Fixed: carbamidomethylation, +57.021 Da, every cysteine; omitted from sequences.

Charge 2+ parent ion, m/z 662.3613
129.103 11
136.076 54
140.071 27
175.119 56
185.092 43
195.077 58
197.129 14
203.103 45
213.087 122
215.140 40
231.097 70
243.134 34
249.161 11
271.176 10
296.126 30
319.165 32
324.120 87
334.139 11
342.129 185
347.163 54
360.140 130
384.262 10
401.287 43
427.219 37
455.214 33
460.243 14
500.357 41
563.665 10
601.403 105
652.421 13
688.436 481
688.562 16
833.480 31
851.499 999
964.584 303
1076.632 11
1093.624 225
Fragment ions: 175.119 is y1 +R; 401.287 is y3 +LL; 500.357 is y4 +V; 601.403 is y5 +T; 688.436 is y6 +S; 851.499 is y7 +Y; 964.584 is y8 +I; 1093.624 is y9 +E; 231.097 is b2 +ET; 360.140 is b3 +E; 271.176 is y2-NH3; 384.262 is y3-NH3; 213.087 is b2-H2O; 342.129 is b3-H2O; 455.214 is b4-H2O; 203.103 is a2; 215.140 is internal EI-CO; 243.134 is internal EI; 136.076 is immonium Y
Sequences that fit:
1. ETEIYSTVLLR	near certain, 99%
PTMs: none
Formula: C59H98N14O20
Theoretical neutral mass: 1322.7082 Da
Bonds covered: 8 of 10
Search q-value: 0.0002
Order taken from the database: E1-T2

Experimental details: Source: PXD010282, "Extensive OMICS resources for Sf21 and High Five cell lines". Species listed for the study: Spodoptera frugiperda and Trichoplusia ni. Sample conditions: strain: High Five; material: cells; extract: tryptic peptides, high pH reversed-phase prefractionated; method: MaxQuant Andromeda peak list, HCD FTMS. The proteins were cleaved with trypsin. Fragment peaks have been charge-reduced to 1+ wherever their charge could be determined.